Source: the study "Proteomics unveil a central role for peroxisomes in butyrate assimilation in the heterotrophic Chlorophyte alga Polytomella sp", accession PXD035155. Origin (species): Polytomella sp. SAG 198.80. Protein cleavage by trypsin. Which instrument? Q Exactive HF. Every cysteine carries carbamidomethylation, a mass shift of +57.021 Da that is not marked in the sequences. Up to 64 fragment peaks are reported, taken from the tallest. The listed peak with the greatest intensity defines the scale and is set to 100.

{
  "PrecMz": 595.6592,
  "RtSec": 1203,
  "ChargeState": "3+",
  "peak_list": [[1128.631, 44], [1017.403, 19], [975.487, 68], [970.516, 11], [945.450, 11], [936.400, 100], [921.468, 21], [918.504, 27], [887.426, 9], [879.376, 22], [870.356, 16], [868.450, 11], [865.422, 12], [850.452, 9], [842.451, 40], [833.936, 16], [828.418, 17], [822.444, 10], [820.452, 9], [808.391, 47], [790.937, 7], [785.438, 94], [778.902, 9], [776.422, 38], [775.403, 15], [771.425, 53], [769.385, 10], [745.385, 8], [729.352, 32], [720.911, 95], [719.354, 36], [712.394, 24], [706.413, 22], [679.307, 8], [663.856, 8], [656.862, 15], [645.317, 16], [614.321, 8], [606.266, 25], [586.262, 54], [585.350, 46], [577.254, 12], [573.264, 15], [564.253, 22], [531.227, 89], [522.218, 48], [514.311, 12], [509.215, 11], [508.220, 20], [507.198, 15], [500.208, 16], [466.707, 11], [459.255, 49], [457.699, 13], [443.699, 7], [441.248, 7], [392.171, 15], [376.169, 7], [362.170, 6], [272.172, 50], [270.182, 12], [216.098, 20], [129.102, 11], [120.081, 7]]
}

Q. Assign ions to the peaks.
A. imm F (120.08), y1-18 (129.10), b2 (216.10), y4 (514.31), y5 (585.35), y12-17^2+ (712.39), y12^2+ (720.91), y6 (771.43), y13-18^2+ (776.42), y13^2+ (785.44), y14-17^2+ (833.94), y14^2+ (842.45), b8-17 (850.45), y7 (918.50), y9 (1128.63)

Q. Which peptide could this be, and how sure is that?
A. TNEGVRPIFWANRPK, probability 99%

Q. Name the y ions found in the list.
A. y4, y5, y6, y7, y9, y12, y13 and y14.

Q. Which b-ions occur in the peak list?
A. b2.

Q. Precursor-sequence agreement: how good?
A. The m/z calculates to 595.6567, so the error is +4.2 ppm.

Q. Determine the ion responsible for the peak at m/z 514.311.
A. m/z 514.311 is due to y4, that is, the last 4 residues (NRPK), charge 1+.